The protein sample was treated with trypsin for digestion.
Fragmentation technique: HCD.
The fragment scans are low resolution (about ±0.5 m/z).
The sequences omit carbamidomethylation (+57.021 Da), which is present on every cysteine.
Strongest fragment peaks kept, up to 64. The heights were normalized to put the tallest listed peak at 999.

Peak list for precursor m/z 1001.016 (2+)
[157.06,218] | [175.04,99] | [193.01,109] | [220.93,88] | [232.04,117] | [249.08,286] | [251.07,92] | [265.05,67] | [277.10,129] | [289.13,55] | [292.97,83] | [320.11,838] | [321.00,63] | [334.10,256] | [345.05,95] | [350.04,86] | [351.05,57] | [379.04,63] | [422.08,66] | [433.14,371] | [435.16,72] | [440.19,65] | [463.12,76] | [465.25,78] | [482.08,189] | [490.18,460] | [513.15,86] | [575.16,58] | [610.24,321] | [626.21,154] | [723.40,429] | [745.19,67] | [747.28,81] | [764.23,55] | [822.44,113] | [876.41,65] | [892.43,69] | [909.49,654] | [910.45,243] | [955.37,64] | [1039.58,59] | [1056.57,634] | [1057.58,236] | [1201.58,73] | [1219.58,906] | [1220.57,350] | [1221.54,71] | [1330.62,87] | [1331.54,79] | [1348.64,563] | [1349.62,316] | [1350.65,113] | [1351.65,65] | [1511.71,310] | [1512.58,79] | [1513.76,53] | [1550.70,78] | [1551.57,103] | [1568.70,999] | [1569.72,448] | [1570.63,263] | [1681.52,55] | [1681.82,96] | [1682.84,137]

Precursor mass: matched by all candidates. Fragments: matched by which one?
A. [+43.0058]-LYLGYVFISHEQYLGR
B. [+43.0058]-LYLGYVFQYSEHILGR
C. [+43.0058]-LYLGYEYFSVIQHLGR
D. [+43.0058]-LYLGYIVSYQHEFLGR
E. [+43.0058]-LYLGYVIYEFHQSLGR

C, namely [+43.0058]-LYLGYEYFSVIQHLGR. Matching the b and y ions to the spectrum gives 12 for A, 11 for B, 18 for C, 11 for D and 12 for E.

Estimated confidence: 90%
Peak labels: {"175.04": "y1", "232.04": "y2", "345.05": "y3", "482.08": "y4", "610.24": "y5", "723.40": "y6", "822.44": "y7", "909.49": "y8", "1056.57": "y9", "1219.58": "y10", "1348.64": "y11", "1511.71": "y12", "1568.70": "y13", "1681.82": "y14", "157.06": "b1", "320.11": "b2", "433.14": "b3", "490.18": "b4", "465.25": "y4-NH3", "892.43": "y8-NH3", "1039.58": "y9-NH3", "1201.58": "y10-H2O", "1330.62": "y11-H2O", "747.28": "y12-H2O^2", "1550.70": "y13-H2O", "764.23": "b6-H2O", "910.45": "y8 M+1", "1057.58": "y9 M+1", "1220.57": "y10 M+1", "1349.62": "y11 M+1", "1512.58": "y12 M+1", "1569.72": "y13 M+1"}